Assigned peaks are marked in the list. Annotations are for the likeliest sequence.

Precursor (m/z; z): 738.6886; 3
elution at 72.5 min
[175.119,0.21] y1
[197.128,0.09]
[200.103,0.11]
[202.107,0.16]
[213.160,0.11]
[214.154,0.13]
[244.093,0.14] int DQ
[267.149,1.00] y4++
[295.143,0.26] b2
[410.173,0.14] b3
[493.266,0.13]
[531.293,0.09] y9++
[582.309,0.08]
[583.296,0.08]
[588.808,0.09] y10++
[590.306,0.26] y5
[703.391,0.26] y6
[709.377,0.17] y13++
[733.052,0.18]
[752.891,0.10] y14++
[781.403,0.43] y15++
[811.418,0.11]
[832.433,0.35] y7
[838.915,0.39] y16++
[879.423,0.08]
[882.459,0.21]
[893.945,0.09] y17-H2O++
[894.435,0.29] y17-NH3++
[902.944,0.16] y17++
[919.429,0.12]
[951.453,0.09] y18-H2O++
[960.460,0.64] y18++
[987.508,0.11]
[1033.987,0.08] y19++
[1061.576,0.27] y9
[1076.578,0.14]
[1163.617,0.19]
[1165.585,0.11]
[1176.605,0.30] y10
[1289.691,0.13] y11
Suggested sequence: FFDQDGSGAIDTKELGNIMR (99%)
Mods: none; Monoisotopic mass: 2213.0423 Da; Matched intensity: 74%; Backbone bonds with an ion: 15 of 19; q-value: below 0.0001; Source protein: Calmodulin (Esi_0019_0013, D8LH46); Protein's organism: Ectocarpus siliculosus; Precursor neutral mass: 2213.044 Da; Order taken from the database: G8-A9, T12-K13, N17-M19

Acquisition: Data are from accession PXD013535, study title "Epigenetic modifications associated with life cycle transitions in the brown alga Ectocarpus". Sample source (organism): Ectocarpus siliculosus. Recorded for this sample: strain: Ec32; material: histones from isolated nuclei; extract: acid-extracted histones, SDS-PAGE gel band, protease digest. Proteolysis was carried out with trypsin. Peptides were fragmented with HCD and the spectra were recorded on Q Exactive HF-X.